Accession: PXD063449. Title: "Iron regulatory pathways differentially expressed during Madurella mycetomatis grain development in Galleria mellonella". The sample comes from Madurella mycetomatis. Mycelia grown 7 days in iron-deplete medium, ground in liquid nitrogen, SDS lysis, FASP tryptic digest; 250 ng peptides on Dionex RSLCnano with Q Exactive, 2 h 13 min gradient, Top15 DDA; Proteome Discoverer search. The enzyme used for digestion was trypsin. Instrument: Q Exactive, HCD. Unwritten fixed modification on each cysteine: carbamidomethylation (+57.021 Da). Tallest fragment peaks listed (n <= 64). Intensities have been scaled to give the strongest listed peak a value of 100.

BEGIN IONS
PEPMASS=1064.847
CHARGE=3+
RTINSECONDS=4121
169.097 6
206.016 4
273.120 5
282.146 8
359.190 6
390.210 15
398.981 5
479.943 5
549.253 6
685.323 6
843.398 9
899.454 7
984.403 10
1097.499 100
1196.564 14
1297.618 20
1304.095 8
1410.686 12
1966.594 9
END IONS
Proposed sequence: M[Oxidation]RETAESYLGGTVSNAVITVPAYFNDSQR (0.60) or something unlisted (0.40)
Fragment ions: 169.097 is internal PA, 273.120 is internal SNA, 390.210 is y_3+, 549.253 is b_9++, 984.403 is b_8+, 1097.499 is b_9+, 1196.564 is y_10+, 1297.618 is y_11+, 1410.686 is y_12+